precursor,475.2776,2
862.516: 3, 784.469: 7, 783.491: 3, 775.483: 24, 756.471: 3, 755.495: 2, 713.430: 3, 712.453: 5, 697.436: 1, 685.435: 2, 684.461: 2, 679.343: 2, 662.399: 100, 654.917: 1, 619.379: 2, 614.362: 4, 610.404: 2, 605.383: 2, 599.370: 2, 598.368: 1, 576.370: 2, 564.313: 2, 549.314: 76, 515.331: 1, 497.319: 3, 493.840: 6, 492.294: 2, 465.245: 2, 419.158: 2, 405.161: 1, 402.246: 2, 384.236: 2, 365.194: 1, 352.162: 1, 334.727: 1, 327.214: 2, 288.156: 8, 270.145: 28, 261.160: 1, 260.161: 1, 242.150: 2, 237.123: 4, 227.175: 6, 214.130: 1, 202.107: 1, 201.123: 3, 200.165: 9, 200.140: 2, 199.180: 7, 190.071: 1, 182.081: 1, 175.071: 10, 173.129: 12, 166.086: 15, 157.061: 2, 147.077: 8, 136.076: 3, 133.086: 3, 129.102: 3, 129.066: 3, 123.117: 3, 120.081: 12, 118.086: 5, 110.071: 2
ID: SSILGRVAF
Estimated confidence: 99%
Modified residues: none; Elemental formula: C43H72N12O12; Precursor error: +1.5 ppm; Share of listed intensity explained: 79%; Cleavages seen: 8 of 8; Protein: 17-beta-hydroxysteroid dehydrogenase type 6 (HSD17B6, O14756); Organism: Homo sapiens; Neutral mass: 948.541 Da; Order not shown by the fragments: none
Identified fragments: 662.40 is y6, 549.31 is y5, 270.15 is b3-18, 775.48 is y7, 166.09 is y1, 120.08 is imm. F, 173.13 is internal-SI-28, 175.07 is b2, 147.08 is a2, 288.16 is b3, 199.18 is internal-IL-28, 784.47 is b8, 227.18 is internal-IL, 237.12 is y2, 614.36 is b6, 756.47 is a8, 862.52 is y8, 201.12 is internal-SI, 713.43 is b7, 492.29 is y4, 685.44 is a7, 327.21 is internal-LGR, 157.06 is b2-18, 384.24 is internal-GRVA, 260.16 is a3, 214.13 is internal-GR

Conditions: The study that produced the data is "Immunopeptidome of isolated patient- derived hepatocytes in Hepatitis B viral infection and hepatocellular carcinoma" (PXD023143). Source species: Homo sapiens. Sample details: extract: HLA-I bound peptides (immunoprecipitation). The peptides were measured without protease digestion. Spectra were recorded on Orbitrap Fusion Lumos using HCD fragmentation.